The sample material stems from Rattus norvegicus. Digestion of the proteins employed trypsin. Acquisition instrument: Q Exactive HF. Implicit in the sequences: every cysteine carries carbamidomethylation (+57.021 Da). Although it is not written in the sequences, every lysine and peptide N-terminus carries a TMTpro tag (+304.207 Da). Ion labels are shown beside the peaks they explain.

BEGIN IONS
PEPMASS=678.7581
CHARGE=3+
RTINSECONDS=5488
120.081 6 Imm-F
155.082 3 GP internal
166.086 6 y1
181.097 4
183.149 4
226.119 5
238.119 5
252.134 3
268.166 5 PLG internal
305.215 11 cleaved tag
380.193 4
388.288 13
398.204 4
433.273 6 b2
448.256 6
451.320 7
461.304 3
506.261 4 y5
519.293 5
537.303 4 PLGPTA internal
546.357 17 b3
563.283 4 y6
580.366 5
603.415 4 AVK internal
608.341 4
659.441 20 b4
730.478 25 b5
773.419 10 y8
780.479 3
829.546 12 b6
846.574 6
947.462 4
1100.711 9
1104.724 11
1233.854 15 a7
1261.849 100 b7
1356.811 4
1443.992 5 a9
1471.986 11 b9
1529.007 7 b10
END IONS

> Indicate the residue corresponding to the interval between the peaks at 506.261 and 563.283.
With a residue mass of 57.021, glycine (G) matches the gap of 57.022.

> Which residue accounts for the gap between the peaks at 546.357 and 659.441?
They sit 113.084 apart, and that matches leucine or isoleucine (L/I) (residue mass 113.084).

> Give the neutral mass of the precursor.
Evaluating 3 × (m/z − 1.00728) gives 2033.252 Da.

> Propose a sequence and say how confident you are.
GALLAVKPLGPTAAF
How sure: 99%
Alternative assignments: n/a

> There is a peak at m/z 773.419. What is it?
The m/z 773.419 peak is y8, meaning the last 8 residues (PLGPTAAF), charge 1+.

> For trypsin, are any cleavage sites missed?
None.

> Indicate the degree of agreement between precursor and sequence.
With a calculated m/z of 678.7584, the error comes to -0.5 ppm.

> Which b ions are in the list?
b2, b3, b4, b5, b6, b7, b9 and b10.